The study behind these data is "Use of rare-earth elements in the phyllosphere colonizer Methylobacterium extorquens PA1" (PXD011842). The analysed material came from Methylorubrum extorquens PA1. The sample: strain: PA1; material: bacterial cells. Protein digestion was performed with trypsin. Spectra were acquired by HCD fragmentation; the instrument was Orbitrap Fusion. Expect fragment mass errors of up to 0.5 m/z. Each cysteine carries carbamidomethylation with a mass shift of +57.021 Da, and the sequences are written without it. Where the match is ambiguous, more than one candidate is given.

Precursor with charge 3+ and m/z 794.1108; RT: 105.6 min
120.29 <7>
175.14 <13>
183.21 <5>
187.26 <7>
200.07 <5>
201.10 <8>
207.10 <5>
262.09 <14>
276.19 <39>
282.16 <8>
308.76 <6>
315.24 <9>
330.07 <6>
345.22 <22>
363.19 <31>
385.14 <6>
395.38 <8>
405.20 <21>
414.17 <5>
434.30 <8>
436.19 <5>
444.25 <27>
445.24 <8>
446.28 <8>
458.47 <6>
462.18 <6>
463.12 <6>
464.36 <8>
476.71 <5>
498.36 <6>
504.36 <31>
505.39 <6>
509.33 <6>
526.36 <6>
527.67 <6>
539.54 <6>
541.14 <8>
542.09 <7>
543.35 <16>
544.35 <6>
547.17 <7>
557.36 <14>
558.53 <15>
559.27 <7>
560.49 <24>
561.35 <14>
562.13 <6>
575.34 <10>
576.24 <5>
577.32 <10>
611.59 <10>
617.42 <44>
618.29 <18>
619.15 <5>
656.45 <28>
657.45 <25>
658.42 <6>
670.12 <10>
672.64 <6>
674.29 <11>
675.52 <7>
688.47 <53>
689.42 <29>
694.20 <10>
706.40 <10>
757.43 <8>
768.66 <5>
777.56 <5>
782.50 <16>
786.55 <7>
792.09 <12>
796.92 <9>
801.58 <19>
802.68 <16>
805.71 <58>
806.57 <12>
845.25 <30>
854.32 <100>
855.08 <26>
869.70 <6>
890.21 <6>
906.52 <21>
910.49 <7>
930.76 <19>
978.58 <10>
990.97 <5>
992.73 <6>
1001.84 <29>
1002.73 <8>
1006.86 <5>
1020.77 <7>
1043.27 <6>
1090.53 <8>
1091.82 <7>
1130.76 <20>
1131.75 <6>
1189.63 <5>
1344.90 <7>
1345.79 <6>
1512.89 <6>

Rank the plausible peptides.
FNTVVLPPPATIEAEIAIVETR
ID confidence: 0.99

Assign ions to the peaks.
175.14: y1
262.09: b2
276.19: y2
345.22: b3-H2O
363.19: b3
405.20: y3
434.30: a4
444.25: b4-H2O
462.18: b4
504.36: y4
505.39: y4 isotope
543.35: b5-H2O
560.49: b11-H2O^2
617.42: y5
618.29: y5 isotope
656.45: b6-H2O
688.47: y6
689.42: y6 isotope
801.58: y7
805.71: y15^2
845.25: y16-H2O^2
854.32: y16^2
910.49: y17^2
1130.76: y10
1131.75: y10 isotope
1344.90: y12
1345.79: y12 isotope
1512.89: y14

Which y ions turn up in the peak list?
y1, y2, y3, y4, y5, y6, y7, y10, y12, y14, y15, y16 and y17.

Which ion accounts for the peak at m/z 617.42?
Ion y5 is the peak at m/z 617.42: the last 5 residues (IVETR), charge 1+.